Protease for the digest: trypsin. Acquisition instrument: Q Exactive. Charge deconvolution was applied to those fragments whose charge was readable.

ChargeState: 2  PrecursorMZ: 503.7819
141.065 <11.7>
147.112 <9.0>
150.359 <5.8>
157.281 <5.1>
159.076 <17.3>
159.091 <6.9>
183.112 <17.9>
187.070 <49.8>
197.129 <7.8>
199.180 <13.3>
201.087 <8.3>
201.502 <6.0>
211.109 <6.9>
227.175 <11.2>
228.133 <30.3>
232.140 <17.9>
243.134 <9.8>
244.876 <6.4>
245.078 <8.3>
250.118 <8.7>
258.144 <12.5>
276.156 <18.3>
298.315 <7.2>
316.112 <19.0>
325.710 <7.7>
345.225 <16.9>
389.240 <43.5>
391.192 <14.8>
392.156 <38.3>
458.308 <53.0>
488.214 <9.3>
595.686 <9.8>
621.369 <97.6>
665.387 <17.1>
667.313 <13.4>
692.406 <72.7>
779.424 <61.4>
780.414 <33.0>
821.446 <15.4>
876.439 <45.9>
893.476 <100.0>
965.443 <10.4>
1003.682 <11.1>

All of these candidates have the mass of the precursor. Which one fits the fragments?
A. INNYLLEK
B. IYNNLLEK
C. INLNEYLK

(A)

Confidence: 99%
Fragment matches:
y1: 147.11
b2-NH3: 211.11
b2: 228.13
y2-H2O: 258.14
y2: 276.16
y3: 389.24
internal-NNY: 392.16
b4-NH3: 488.21
y5: 665.39
y6: 779.42
y7-NH3: 876.44
y7: 893.48